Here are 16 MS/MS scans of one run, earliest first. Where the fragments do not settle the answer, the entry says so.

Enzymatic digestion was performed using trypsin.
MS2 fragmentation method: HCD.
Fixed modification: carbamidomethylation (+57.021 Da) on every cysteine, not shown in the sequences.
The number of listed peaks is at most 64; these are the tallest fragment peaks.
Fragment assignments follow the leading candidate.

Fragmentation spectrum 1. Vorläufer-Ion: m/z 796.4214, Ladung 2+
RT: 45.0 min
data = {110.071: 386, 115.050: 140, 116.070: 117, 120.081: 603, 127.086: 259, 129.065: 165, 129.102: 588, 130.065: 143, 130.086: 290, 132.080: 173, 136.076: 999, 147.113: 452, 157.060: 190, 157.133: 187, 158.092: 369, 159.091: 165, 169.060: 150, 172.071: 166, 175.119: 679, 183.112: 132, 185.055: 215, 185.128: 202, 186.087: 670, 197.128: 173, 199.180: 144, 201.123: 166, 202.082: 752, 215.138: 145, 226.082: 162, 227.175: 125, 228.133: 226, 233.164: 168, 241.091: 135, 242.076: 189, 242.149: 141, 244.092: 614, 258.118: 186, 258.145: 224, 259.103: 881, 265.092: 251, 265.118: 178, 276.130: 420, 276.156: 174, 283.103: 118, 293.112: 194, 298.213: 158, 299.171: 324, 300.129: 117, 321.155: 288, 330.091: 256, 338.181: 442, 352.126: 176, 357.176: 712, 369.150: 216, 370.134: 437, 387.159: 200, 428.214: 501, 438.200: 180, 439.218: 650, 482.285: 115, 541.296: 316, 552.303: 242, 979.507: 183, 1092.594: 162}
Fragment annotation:
  129.102 y_1-H2O+
  130.086 y_1-NH3+
  136.076 Imm-Y
  147.113 y_1+
  185.055 b_2-NH3+
  202.082 b_2+
  241.091 b_3-H2O+
  242.076 b_3-NH3+
  258.145 y_2-H2O+
  259.103 b_3+
  276.156 y_2+
  298.213 int ILA
  299.171 int GQI
  300.129 int NGQ
  357.176 int INE
  369.150 b_4-H2O+
  370.134 b_4-NH3+
  387.159 b_4+
  428.214 int AINE
  439.218 y_3+
  552.303 y_4+
  979.507 y_8+
  1092.594 y_9+
Best match: SNGQILAINEIYEK (almost certain)
Neutral mass: 1590.828 Da

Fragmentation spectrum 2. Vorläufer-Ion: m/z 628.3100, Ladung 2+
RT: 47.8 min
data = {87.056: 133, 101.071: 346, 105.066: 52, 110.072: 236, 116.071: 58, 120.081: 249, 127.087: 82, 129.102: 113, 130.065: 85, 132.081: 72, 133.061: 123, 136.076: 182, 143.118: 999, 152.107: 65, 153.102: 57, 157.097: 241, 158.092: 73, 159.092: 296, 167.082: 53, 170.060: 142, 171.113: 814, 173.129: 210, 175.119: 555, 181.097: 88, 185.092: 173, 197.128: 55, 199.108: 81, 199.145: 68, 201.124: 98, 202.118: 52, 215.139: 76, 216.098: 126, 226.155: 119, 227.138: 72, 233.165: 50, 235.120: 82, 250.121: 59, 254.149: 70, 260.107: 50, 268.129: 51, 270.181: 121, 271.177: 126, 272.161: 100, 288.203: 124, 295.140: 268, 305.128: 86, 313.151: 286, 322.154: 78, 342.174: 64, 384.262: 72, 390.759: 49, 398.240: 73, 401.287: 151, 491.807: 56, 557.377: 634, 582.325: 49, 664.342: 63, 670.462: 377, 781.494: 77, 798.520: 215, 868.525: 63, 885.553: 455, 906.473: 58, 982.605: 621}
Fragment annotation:
  120.081 Imm-F
  136.076 Imm-Y
  158.092 y_1-NH3+
  159.092 Imm-W
  175.119 y_1+
  322.154 a_2+
  342.174 y_3-NH3+
  664.342 y_6+
  906.473 y_8+
Best match: WYEIASFPSR (more likely than not)
Neutral mass: 1254.605 Da

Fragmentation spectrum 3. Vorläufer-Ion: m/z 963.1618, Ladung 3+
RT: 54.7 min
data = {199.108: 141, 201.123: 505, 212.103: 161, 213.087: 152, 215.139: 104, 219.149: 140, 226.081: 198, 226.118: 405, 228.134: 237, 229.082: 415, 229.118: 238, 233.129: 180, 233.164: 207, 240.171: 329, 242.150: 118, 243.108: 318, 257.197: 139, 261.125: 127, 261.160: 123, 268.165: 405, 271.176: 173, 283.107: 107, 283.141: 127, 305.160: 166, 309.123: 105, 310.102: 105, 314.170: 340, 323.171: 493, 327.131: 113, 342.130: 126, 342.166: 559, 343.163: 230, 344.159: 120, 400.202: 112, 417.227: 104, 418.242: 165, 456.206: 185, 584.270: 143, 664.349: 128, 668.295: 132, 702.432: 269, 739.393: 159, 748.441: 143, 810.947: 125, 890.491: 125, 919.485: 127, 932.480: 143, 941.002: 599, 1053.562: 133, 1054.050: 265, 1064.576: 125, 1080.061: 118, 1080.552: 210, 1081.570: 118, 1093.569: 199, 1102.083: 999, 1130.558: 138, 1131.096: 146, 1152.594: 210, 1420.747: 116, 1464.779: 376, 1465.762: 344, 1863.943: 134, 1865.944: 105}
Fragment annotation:
  229.082 b_2+
  268.165 int PAV
  271.176 y_2-NH3+
  314.170 a_3+
  323.171 int PPQ
  342.166 b_3+
  343.163 int DLN
  344.159 int NQT
  417.227 int PYR
  418.242 y_3-NH3+
  456.206 b_4+
  584.270 b_5+
  668.295 b_6-NH3+
  702.432 y_6+
  739.393 int PPQPYR
  810.947 y_15++
  932.480 y_17-NH3++
  941.002 y_17++
  1053.562 y_19++
  1064.576 y_10+
  1093.569 y_20-NH3++
  1102.083 y_20++
  1152.594 y_21++
  1464.779 y_14+
  1863.943 y_17-NH3+
Best match: [Acetyl]-ADLNQTPPQPYRPTTTSSSTPAVFLR (highly likely)
Neutral mass: 2886.464 Da

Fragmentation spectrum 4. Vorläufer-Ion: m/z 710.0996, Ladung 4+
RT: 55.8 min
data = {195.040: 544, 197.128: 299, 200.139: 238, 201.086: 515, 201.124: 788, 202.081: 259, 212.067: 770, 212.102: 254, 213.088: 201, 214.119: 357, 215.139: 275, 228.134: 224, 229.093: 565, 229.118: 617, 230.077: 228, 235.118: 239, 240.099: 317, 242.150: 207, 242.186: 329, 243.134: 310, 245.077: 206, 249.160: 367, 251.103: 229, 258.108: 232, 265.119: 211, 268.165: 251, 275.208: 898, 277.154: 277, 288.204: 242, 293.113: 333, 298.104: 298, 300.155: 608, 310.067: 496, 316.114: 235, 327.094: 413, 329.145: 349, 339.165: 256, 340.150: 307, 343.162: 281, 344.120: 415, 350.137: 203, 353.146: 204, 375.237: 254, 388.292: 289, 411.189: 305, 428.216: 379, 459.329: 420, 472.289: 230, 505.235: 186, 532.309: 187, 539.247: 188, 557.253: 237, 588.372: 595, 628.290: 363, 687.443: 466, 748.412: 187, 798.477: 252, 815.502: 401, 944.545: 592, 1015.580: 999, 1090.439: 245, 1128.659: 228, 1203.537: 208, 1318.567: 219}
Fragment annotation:
  212.067 b_2-NH3+
  229.093 b_2+
  275.208 y_2+
  298.104 int EGE-H2O
  300.155 int IEG
  316.114 int EGE
  327.094 b_3-NH3+
  329.145 int AEQ
  343.162 int NDL
  344.120 b_3+
  350.137 int GEY
  388.292 y_3+
  428.216 int AEQV
  459.329 y_4+
  588.372 y_5+
  687.443 y_6+
  798.477 y_7-NH3+
  815.502 y_7+
  944.545 y_8+
  1015.580 y_9+
  1128.659 y_10+
Best match: NNDLEM[Oxidation]THFIEGEYLAEQVEAIKK (highly likely)
Neutral mass: 2836.369 Da

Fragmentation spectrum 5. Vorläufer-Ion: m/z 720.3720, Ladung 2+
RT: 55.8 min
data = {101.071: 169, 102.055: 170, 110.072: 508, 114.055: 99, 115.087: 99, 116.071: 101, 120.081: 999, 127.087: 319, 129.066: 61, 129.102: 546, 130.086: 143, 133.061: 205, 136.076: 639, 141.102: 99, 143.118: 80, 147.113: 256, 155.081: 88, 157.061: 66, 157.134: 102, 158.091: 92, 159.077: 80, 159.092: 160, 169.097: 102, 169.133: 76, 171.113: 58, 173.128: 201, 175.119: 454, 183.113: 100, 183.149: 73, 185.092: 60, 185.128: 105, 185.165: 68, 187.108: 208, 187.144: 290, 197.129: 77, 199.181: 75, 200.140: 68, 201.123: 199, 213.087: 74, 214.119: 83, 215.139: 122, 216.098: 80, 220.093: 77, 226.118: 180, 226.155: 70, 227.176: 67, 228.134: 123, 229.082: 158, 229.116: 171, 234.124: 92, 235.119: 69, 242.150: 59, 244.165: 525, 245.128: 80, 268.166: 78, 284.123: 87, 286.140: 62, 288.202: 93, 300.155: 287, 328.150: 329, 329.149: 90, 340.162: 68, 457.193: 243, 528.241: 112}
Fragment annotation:
  102.055 Imm-E
  114.055 b_1+
  129.102 y_1-H2O+
  130.086 y_1-NH3+
  147.113 y_1+
  226.155 y_2-H2O+
  229.082 b_2+
  244.165 y_2+
  300.155 a_3+
  328.150 b_3+
  457.193 b_4+
Best match: [Acetyl]-ADVEVDAAAAAGIPK (highly likely)
Neutral mass: 1438.729 Da

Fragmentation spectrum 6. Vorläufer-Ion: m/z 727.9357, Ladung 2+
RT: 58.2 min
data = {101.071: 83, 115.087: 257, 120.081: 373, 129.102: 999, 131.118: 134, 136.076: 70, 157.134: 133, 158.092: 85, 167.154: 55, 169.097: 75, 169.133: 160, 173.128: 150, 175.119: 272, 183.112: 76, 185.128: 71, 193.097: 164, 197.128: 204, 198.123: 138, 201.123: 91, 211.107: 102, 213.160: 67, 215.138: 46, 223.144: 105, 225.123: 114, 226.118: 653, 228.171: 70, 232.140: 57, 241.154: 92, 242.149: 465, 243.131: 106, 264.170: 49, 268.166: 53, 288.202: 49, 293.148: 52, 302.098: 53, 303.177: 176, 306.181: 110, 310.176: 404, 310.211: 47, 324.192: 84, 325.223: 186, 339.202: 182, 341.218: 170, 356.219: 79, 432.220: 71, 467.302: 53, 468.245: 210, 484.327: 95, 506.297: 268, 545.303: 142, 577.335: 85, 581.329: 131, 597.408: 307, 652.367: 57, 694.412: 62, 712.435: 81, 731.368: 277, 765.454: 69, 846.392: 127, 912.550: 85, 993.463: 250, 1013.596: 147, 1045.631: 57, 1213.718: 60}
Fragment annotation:
  101.071 Imm-Q
  136.076 Imm-Y
  157.134 a_2+
  185.128 b_2+
  264.170 b_3-H2O+
  293.148 y_2-NH3+
  310.176 y_2+
  506.297 y_4+
  577.335 y_5+
  652.367 b_6+
  765.454 b_7+
  1045.631 y_9+
Best match: LAPQLEILAPVKY (highly likely)
Neutral mass: 1453.857 Da

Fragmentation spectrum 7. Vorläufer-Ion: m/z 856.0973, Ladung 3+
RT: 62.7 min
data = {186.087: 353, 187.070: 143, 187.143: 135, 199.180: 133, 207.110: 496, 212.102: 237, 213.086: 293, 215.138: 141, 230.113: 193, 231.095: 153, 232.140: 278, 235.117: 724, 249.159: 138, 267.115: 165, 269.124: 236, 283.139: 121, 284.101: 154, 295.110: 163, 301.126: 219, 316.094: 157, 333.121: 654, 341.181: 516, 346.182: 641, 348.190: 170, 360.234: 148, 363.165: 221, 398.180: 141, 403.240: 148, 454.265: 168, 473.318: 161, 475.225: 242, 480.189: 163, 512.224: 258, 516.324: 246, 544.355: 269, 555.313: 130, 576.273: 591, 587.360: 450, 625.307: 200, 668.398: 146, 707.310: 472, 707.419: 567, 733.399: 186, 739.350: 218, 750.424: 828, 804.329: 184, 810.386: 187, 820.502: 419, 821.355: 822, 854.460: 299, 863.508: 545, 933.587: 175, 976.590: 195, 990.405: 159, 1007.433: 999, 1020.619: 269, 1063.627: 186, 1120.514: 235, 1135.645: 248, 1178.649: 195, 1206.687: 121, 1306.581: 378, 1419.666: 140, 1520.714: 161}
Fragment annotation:
  207.110 a_2+
  341.181 int PDK
  346.182 y_3+
  454.265 int PDKL
  475.225 y_4+
  555.313 int PDKLT
  576.273 y_5+
  668.398 int PDKLTL
  707.310 y_6+
  804.329 y_7-NH3+
  821.355 y_7+
  990.405 y_8-NH3+
  1007.433 y_8+
  1120.514 y_9+
  1306.581 y_11+
  1419.666 y_12+
  1520.714 y_13+
Best match: YAKTEPDKLTLGEIWNMTEGNR (highly likely)
Neutral mass: 2565.270 Da

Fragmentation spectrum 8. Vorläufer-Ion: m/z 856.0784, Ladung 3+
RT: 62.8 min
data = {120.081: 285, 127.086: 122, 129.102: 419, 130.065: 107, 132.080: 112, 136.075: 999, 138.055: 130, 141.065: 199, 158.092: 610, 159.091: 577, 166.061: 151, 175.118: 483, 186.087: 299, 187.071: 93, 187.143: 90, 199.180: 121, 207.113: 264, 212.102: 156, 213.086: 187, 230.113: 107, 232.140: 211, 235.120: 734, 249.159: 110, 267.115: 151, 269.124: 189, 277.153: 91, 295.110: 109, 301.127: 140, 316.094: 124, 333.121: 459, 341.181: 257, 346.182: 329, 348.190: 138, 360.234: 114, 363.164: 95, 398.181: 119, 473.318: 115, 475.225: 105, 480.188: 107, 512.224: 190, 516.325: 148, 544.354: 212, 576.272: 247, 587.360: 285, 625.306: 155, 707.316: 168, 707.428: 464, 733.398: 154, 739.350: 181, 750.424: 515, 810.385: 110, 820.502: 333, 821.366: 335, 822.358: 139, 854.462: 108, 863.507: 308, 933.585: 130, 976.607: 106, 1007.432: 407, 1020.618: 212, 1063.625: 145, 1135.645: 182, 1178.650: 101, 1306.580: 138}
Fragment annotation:
  136.075 Imm-Y
  158.092 y_1-NH3+
  159.091 Imm-W
  175.118 y_1+
  207.113 a_2+
  341.181 int PDK
  346.182 y_3+
  363.164 b_3+
  475.225 y_4+
  576.272 y_5+
  707.316 y_6+
  1007.432 y_8+
  1306.580 y_11+
Best match: YAQTEPDKLTLGEIWNMTEGNR (highly likely)
Neutral mass: 2565.213 Da

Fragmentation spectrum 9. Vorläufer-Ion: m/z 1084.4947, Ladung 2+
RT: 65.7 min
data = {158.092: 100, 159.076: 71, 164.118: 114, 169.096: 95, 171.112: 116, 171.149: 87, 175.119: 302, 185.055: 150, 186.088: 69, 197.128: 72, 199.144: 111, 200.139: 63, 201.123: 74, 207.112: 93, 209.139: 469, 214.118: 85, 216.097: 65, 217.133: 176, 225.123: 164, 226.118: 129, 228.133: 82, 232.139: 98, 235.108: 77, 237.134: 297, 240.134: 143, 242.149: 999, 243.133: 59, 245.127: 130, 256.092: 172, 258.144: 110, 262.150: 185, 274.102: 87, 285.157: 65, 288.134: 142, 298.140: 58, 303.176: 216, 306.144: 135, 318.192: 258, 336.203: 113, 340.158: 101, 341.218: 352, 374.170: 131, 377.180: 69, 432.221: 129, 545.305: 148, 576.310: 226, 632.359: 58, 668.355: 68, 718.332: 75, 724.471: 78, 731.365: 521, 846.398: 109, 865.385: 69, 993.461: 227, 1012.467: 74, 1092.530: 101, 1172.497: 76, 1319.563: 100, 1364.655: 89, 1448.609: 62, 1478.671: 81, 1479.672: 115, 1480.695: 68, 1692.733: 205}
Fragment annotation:
  158.092 y_1-NH3+
  171.112 b_2+
  175.119 y_1+
  240.134 b_3-H2O+
  258.144 b_3+
  576.310 y_6+
  1012.467 y_10+
  1172.497 y_11+
  1319.563 y_12+
  1448.609 y_13+
  1692.733 y_15+
Best match: VASFAPFEFCFSSDSVGGTR (almost certain)
Neutral mass: 2166.975 Da

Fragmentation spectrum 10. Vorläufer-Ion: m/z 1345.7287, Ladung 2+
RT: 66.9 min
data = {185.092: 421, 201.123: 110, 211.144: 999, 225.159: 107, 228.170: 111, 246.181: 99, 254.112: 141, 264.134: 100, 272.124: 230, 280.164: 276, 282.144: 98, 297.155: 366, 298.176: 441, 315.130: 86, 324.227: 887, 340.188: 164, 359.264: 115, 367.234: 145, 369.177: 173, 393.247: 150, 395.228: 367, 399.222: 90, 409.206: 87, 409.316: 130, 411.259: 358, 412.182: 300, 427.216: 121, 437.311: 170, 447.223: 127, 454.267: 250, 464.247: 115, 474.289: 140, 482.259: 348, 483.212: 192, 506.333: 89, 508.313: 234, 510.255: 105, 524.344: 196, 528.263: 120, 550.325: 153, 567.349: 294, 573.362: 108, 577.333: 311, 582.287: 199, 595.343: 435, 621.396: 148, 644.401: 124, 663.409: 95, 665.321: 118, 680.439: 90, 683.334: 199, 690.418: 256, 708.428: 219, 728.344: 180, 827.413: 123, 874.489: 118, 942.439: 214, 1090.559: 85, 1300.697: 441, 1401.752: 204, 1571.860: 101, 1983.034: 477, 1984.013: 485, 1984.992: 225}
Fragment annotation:
  185.092 b_2+
  228.170 y_2-H2O+
  246.181 y_2+
  254.112 b_3-H2O+
  264.134 int PSP-H2O
  272.124 b_3+
  280.164 int SPL-H2O
  282.144 int PSP
  297.155 int PAQ
  298.176 int SPL
  315.130 int AQD
  324.227 int PLL
  359.264 y_3+
  369.177 b_4+
  395.228 int PSPL
  399.222 int TPLS
  411.259 int SPLL
  412.182 int PAQD
  427.216 int PLSE
  437.311 int PLLL
  454.267 a_5+
  464.247 b_5-H2O+
  474.289 y_4+
  482.259 b_5+
  508.313 int PSPLL
  528.263 int PLSET
  567.349 a_6+
  573.362 y_5+
  577.333 b_6-H2O+
  582.287 int PAQDAV
  595.343 b_6+
  621.396 int PSPLLL
  644.401 y_6+
  690.418 b_7-H2O+
  708.428 b_7+
  874.489 y_8+
  1090.559 y_10+
  1300.697 y_12+
  1401.752 y_13+
  1571.860 y_15+
  1983.034 y_19+
Best match: SPSPLLLPAQDAVTPLSETEAVDLVK (almost certain)
Neutral mass: 2689.443 Da

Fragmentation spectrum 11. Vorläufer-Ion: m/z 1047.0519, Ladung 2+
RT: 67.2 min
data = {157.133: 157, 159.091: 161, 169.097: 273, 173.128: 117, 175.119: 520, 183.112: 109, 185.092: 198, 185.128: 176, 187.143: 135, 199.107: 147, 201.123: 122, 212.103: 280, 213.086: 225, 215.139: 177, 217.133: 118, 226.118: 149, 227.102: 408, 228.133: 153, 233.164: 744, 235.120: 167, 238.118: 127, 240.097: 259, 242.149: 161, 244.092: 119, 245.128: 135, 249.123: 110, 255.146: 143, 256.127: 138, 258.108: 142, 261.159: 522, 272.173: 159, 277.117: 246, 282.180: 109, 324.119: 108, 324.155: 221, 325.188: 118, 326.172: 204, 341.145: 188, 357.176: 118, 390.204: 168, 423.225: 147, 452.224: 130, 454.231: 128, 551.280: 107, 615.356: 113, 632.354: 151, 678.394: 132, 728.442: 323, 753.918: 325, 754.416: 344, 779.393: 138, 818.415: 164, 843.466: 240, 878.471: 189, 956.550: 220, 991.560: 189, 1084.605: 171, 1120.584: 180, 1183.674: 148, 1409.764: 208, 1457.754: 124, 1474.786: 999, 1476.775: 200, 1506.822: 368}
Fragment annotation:
  175.119 y_1+
  233.164 a_2+
  238.118 int TPG-H2O
  256.127 int TPG
  261.159 b_2+
  357.176 int TPGT
  390.204 b_3+
  452.224 y_3+
  678.394 y_5+
  878.471 y_7+
  991.560 y_8+
  1457.754 y_13-NH3+
  1474.786 y_13+
Best match: LFEQTPGTVEIAEIIYNR (almost certain)
Neutral mass: 2092.089 Da

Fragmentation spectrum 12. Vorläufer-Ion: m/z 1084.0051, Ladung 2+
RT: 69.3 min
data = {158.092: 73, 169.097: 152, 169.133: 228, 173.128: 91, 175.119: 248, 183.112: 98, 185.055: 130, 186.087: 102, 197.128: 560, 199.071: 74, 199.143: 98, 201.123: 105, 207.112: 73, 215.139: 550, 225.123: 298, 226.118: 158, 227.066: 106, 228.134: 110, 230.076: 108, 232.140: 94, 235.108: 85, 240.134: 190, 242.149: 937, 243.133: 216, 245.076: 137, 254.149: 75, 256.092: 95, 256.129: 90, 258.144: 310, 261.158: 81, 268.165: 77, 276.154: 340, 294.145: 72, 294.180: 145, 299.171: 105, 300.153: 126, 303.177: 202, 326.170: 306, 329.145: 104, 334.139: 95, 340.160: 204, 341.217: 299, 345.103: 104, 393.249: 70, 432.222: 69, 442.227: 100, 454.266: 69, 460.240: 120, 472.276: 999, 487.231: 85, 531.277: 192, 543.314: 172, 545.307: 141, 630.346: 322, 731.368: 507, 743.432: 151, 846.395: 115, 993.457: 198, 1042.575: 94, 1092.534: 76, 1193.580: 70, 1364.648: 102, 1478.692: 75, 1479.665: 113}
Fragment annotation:
  215.139 a_2+
  225.123 b_2-H2O+
  243.133 b_2+
  256.129 int SAP
  258.144 y_2-H2O+
  268.165 int APV
  276.154 y_2+
  300.153 int DAL
  326.170 int PVE
  334.139 int FDA
  345.103 int DND
  454.266 y_4-H2O+
  472.276 y_4+
  543.314 y_5+
  630.346 y_6+
  743.432 y_7+
  1042.575 y_10+
Best match: ELEDNDDFFDALISAPVEK (highly likely)
Neutral mass: 2165.996 Da

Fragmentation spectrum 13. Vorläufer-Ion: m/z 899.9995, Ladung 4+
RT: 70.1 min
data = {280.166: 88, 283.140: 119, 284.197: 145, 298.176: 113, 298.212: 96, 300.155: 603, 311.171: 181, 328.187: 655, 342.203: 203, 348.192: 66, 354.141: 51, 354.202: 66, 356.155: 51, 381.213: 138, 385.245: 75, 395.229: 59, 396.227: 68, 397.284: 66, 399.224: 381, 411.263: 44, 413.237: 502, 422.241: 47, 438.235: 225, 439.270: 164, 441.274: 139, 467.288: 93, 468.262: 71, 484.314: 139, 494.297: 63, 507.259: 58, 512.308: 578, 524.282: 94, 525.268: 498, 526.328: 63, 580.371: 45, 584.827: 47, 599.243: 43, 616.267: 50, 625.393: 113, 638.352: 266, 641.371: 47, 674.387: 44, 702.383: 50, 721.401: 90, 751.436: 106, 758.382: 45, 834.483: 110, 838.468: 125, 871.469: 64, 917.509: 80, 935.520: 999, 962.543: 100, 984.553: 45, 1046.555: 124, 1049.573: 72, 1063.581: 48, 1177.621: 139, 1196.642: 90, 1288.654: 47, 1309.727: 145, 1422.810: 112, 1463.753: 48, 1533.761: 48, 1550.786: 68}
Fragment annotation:
  280.166 int PSL-H2O
  283.140 int PGQ
  298.176 int PSL
  298.212 int LAI
  300.155 int DLA
  311.171 int PVN
  328.187 b_3+
  342.203 int LDL
  348.192 int SFL
  381.213 y_3+
  396.227 int PGQL
  411.263 int PSLL
  413.237 int LDLA
  438.235 y_4+
  439.270 int PVNK
  441.274 b_4+
  468.262 y_9++
  484.314 a_5+
  494.297 b_5-H2O+
  507.259 y_5-H2O+
  512.308 b_5+
  524.282 int PGQLQ
  525.268 y_5+
  625.393 b_6+
  638.352 y_6+
  751.436 y_7+
  838.468 y_8+
  917.509 y_9-H2O+
  935.520 y_9+
  1046.555 y_10-NH3+
  1063.581 y_10+
  1177.621 y_11+
  1288.654 y_12-NH3+
  1463.753 y_14+
  1533.761 y_15-NH3+
  1550.786 y_15+
Best match: VLDLAIPVNKPGQLQSFLLSGTQNQPSLLSGFSK (highly likely)
Neutral mass: 3595.969 Da

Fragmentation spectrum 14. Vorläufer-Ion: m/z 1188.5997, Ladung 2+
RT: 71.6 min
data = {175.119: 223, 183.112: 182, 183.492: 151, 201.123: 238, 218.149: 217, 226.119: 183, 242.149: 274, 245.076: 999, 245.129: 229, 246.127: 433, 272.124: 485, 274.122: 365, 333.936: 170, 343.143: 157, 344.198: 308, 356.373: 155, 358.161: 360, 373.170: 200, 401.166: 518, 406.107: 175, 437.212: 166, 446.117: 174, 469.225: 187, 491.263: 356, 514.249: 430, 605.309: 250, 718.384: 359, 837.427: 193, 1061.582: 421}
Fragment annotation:
  201.123 y_2-NH3+
  218.149 y_2+
  272.124 b_3+
  344.198 int PFV
  358.161 int DEI
  373.170 a_4+
  401.166 b_4+
  491.263 y_4+
  514.249 b_5+
  605.309 y_5+
  718.384 y_6+
  1061.582 y_9+
Best match: GVDEIICISVNDPFVLNSWAK (highly likely)
Neutral mass: 2375.185 Da

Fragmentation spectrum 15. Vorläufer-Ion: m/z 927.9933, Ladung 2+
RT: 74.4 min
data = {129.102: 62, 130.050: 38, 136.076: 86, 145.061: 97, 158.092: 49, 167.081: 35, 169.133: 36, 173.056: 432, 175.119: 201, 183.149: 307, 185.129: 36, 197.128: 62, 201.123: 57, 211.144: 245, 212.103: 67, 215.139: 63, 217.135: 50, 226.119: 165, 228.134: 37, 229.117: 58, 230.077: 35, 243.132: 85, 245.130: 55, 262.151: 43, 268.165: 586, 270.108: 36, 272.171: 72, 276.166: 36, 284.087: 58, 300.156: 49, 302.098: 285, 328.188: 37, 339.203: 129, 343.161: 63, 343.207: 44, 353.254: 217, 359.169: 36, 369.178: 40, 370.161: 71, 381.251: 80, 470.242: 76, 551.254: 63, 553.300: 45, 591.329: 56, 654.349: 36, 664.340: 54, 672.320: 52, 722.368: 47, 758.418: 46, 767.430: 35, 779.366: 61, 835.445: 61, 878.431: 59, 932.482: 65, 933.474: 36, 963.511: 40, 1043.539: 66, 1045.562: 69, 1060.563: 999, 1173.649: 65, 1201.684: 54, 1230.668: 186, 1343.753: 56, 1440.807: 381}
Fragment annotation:
  145.061 a_2+
  158.092 y_1-NH3+
  173.056 b_2+
  175.119 y_1+
  183.149 int LP-CO
  185.129 int AL
  197.128 int LT-H2O
  211.144 int LP
  215.139 int LT
  217.135 int LM-CO
  226.119 int PQ
  243.132 int EL
  245.130 int LM
  268.165 int PLG
  276.166 y_2+
  284.087 b_3-H2O+
  302.098 b_3+
  339.203 int IPQ
  381.251 int LPLG
  470.242 int PQLM
  591.329 y_5+
  672.320 int PQLMMA
  722.368 y_6+
  835.445 y_7+
  963.511 y_8+
  1043.539 y_9-NH3+
  1060.563 y_9+
  1173.649 y_10+
  1230.668 y_11+
  1343.753 y_12+
  1440.807 y_13+
Best match: GDELPLGIPQLMMALTR (almost certain)
Neutral mass: 1853.972 Da

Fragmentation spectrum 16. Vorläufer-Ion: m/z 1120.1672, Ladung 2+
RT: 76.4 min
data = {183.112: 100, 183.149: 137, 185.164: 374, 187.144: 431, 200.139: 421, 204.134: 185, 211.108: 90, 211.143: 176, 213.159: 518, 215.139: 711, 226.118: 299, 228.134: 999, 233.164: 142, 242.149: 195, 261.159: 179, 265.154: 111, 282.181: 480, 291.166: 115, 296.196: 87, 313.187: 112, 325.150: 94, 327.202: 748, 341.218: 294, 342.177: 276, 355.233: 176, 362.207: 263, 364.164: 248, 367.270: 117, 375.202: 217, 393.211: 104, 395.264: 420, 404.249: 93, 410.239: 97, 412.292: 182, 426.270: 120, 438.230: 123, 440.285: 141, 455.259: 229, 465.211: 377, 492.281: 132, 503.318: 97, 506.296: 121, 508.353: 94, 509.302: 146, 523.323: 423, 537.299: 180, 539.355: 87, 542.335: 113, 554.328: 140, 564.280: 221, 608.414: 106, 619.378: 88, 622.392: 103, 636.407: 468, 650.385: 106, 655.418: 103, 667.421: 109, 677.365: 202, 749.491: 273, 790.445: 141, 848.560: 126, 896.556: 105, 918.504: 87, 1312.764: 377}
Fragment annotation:
  185.164 a_2+
  204.134 y_2+
  213.159 b_2+
  282.181 int PLA
  313.187 int ALQ
  327.202 b_3+
  341.218 int LNL
  342.177 int NLN
  355.233 int LQL
  364.164 y_3+
  375.202 int NIF
  395.264 int LPLA
  412.292 a_4+
  426.270 int LALQ
  440.285 b_4+
  455.259 int LNLN
  465.211 y_4+
  523.323 int PLALQ
  537.299 b_5-NH3+
  554.328 b_5+
  564.280 y_5+
  636.407 int PLALQL
  650.385 b_6-NH3+
  677.365 y_6+
  790.445 y_7+
  918.504 y_8+
  1312.764 y_12+
Best match: VLNLNIFLPLALQLLVTCGK (almost certain)
Neutral mass: 2238.320 Da